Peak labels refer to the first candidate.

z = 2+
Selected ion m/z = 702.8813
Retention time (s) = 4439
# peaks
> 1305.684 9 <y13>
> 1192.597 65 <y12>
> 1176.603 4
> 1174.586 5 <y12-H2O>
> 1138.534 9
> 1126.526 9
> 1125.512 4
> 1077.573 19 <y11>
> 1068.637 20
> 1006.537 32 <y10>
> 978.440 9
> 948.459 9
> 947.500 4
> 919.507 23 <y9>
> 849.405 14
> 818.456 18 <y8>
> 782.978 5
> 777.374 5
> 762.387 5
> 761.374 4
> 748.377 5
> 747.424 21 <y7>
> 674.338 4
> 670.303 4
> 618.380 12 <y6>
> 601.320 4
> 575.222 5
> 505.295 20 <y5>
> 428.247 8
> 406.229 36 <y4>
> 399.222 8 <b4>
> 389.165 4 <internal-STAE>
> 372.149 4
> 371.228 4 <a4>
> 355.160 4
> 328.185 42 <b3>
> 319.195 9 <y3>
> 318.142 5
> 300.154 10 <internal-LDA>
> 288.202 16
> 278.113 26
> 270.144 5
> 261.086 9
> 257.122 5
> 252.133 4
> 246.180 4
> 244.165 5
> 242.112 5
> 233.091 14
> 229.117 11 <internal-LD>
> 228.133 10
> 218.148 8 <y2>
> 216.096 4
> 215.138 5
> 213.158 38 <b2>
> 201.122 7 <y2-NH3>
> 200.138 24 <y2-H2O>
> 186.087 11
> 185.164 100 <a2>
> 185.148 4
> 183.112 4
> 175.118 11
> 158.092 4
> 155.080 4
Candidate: VLDASTAEIVSTAK (confident)
Modifications: none | Formula: C60H105N15O23 | Error: -1.9 ppm | Bonds covered: 12 of 13 | Precursor neutral mass: 1403.748 Da | Order taken from the database: A13-K14

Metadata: enzyme=trypsin. Mass spectrometer used: Q Exactive.